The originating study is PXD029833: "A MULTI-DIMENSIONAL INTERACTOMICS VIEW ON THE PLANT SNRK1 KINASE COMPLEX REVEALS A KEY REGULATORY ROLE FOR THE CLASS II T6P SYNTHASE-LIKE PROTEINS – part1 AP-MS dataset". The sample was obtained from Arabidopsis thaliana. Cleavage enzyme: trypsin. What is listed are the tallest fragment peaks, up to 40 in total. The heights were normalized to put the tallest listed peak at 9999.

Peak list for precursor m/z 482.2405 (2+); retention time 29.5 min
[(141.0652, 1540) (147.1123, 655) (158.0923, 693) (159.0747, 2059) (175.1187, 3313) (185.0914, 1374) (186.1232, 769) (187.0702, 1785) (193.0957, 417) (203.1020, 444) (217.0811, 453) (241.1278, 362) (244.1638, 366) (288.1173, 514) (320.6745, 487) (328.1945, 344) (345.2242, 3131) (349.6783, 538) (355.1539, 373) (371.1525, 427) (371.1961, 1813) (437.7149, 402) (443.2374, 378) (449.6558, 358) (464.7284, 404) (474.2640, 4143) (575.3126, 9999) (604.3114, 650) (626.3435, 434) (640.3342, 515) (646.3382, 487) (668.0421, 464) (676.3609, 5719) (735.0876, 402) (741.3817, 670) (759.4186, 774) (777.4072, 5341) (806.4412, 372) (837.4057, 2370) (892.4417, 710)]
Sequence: ADTTTEGLR (0.99)
Formula: C38H66N12O17; Calculated monoisotopic mass: 962.4669 Da; Precursor mass error: -0.5 ppm; Protein's organism: Arabidopsis thaliana; Specificity: one end was not made by the enzyme; Order taken from the database: G7-L8
Fragment matches: 158.09 = y1-NH3, 159.07 = a2, 175.12 = y1, 185.09 = internal TT-H2O, 187.07 = b2, 203.10 = internal TT, 217.08 = internal DT, 288.12 = b3, 328.19 = y3-NH3, 345.22 = y3, 371.15 = b4-H2O, 437.71 = y8-H2O++, 474.26 = y4, 575.31 = y5, 676.36 = y6, 777.41 = y7, 892.44 = y8